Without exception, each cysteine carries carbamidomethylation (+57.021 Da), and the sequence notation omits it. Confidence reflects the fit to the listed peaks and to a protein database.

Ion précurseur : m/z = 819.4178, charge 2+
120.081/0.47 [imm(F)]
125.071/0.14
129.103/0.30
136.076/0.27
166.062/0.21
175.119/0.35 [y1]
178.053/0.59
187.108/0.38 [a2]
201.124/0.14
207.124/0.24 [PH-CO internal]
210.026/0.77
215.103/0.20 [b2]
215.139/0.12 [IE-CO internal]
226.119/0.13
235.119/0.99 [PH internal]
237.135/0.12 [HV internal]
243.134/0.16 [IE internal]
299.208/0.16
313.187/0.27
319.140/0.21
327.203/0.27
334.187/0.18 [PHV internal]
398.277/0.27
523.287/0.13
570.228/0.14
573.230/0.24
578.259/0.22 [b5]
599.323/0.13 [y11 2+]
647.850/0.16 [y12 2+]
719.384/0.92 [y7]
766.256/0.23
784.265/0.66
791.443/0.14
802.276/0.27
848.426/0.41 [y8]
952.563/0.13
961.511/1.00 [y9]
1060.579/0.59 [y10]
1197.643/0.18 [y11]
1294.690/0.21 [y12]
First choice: DVEPHVIEPSFGVGR (confidence 0.99)
Modified residues: none | Chemical formula: C73H112N20O23 | Precursor mass error: +0.1 ppm | Bond coverage: 8 of 14 | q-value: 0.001

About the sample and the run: Recorded for this sample: organism: Montipora capitata; material: coral tissue and skeletal matrix. Protease for the digest: trypsin. MS instrument: Q Exactive | fragmentation: HCD.